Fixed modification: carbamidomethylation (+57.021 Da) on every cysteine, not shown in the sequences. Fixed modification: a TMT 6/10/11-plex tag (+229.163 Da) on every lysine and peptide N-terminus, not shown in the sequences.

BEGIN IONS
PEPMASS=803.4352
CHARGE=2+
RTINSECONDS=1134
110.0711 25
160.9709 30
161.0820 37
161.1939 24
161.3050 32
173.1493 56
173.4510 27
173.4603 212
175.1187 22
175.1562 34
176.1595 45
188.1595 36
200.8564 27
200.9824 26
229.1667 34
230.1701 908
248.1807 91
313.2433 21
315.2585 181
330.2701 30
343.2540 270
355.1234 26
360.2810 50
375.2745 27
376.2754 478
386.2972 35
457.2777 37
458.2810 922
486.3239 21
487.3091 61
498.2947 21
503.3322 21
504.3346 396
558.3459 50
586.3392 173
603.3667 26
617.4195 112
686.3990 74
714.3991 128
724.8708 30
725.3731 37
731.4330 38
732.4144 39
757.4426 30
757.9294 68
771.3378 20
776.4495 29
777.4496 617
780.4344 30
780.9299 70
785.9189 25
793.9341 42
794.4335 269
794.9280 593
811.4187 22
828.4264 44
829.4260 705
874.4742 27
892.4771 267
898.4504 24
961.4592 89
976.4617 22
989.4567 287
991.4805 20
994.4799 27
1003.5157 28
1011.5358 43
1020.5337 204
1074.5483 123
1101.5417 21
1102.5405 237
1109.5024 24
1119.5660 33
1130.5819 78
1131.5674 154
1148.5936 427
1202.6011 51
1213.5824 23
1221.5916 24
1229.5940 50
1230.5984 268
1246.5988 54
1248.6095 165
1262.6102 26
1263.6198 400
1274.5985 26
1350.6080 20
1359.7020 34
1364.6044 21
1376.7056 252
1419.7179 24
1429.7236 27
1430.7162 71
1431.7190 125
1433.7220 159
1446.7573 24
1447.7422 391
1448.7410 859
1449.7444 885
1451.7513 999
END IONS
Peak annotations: cleaved tag = 230.1701, a1 = 315.2585, b1 = 343.2540, y1 = 376.2754, b2 = 458.2810, y2-H2O = 486.3239, y2-NH3 = 487.3091, y2 = 504.3346, a3 = 558.3459, b3 = 586.3392, y3 = 617.4195, a4 = 686.3990, b4 = 714.3991, y4 = 777.4496, precursor-H2O^2 = 794.4335, precursor-NH3^2 = 794.9280, b5-H2O = 811.4187, b5 = 829.4260, y5-H2O = 874.4742, y5 = 892.4771, a6 = 961.4592, b6 = 989.4567, y6-NH3 = 1003.5157, y6 = 1020.5337, a7 = 1074.5483, b7 = 1102.5405, y7-H2O = 1130.5819, y7-NH3 = 1131.5674, y7 = 1148.5936, a8 = 1202.6011, b8-NH3 = 1213.5824, b8 = 1230.5984, y8-NH3 = 1246.5988, y8 = 1263.6198
Proposed sequence: LDQQDCIQK, 0.99
Elemental formula: C62[13C]8H118N16[15N]2O22S
Calculated mass: 1604.8598 Da
Explained intensity: 59%
Cleavages seen: 8 of 8
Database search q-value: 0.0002
Protein: Adenylate kinase 8 (AK8, Q96MA6)
Position in protein: 340-348
Order not shown by the fragments: none

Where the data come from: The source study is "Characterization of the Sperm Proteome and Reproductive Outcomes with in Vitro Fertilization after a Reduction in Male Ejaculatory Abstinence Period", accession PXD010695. The sample was obtained from Homo sapiens. Sample details: material: sperm from semen; clinical group: normal. The peptides come from proteins digested with trypsin. Instrument and fragmentation method: Orbitrap Fusion, HCD.